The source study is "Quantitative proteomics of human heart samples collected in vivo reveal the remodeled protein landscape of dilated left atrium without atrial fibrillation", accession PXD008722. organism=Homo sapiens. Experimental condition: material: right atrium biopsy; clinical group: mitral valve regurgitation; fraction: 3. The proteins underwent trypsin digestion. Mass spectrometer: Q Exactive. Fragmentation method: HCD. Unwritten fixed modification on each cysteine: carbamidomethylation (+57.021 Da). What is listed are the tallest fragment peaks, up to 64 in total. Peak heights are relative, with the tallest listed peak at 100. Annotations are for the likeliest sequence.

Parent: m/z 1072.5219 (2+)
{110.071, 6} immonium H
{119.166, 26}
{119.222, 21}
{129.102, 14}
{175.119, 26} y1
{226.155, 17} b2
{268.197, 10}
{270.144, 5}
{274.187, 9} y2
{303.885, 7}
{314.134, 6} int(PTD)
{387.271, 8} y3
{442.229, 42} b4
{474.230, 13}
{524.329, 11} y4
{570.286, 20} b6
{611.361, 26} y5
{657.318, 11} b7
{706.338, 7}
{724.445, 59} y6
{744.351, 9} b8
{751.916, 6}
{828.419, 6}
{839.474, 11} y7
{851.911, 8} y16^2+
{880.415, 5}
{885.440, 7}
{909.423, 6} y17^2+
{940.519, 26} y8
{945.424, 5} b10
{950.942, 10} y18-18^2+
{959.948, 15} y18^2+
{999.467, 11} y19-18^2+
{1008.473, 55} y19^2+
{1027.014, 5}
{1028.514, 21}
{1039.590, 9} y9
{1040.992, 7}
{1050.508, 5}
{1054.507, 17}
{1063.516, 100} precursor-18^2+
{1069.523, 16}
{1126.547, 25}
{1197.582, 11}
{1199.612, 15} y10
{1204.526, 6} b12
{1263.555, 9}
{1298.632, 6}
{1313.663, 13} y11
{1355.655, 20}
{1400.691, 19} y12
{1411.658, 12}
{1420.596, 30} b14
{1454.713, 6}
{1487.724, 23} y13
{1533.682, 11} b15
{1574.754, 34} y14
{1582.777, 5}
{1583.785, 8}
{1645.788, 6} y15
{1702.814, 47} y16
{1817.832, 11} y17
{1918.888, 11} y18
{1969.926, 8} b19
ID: KPTDGASSSNCVTDISHLVR - almost certain
PTMs: only the fixed ones | Calculated monoisotopic mass: 2143.0328 Da | Matched intensity: 71% | Backbone bonds with an ion: 19 of 19 | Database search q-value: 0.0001 | Source protein: Nuclear autoantigenic sperm protein (NASP, P49321) | Taxon: Homo sapiens